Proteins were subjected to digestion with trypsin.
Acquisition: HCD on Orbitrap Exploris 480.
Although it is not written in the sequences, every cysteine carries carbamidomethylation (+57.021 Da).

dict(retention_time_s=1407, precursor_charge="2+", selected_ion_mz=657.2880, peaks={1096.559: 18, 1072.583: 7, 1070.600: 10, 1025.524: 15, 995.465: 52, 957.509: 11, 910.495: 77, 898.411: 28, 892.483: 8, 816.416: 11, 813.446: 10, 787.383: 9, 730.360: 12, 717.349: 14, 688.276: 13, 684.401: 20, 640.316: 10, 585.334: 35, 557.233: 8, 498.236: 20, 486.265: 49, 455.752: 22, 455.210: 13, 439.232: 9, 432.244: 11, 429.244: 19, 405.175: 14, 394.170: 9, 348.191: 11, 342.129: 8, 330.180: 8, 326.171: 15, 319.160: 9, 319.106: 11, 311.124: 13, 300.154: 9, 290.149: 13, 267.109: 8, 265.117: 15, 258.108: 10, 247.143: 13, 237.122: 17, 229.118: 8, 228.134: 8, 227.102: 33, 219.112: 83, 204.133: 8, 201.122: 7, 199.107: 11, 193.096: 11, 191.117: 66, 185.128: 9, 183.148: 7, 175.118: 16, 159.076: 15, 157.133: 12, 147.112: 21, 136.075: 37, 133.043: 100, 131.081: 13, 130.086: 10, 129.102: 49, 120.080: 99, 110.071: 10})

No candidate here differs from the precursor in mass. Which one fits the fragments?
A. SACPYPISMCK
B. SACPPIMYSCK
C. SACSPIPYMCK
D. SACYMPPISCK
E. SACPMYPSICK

The answer is SACPPIMYSCK, option B. b and y ions matched in the spectrum: 6 for A, 9 for B, 5 for C, 6 for D and 6 for E.

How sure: 0.99
Peak labels:
mz,ion
129.102,y1-H2O
130.086,y1-NH3
131.081,a2
133.043,C(cam) immonium
136.075,Y immonium
147.112,y1
159.076,b2
319.106,b3
394.170,y3
498.236,y8²⁺
557.233,y4
688.276,y5
898.411,y7
995.465,y8